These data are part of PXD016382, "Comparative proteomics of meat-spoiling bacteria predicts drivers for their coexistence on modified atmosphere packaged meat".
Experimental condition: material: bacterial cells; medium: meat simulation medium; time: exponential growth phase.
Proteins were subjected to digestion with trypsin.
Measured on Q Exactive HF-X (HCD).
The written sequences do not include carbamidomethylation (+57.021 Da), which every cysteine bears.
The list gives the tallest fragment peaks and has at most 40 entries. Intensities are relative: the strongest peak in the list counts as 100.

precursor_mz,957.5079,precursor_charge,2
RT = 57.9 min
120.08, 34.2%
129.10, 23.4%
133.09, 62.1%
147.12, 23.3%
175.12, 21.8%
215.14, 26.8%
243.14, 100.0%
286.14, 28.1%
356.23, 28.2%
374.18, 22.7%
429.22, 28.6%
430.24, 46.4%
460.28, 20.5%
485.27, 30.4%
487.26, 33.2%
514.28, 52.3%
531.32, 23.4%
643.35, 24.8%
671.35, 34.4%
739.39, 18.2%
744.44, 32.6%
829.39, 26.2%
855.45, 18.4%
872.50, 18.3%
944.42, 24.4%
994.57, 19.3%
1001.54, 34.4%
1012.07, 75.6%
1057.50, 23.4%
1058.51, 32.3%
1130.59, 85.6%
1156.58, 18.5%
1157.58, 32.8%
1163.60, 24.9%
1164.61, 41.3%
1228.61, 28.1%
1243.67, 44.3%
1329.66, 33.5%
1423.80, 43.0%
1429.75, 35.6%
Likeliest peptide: LELEWIEEQGGVAAIEK (prob. 0.99)
Elemental formula: C86H136N20O29; Theoretical neutral mass: 1912.9782 Da; Precursor error: +12.0 ppm; Intensity explained: 43%; Bond coverage: 11 of 16; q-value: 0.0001; Taxon: Brochothrix thermosphacta; Precursor neutral mass: 1913.001 Da
Ion assignments:
y1-H2O	129.10
y1	147.12
a2	215.14
b2	243.14
b3	356.23
int LEW	429.22
y4	460.28
b4	485.27
y5	531.32
b5	671.35
y8	744.44
y9	872.50
y10	1001.54
y11	1130.59
y12	1243.67
y13	1429.75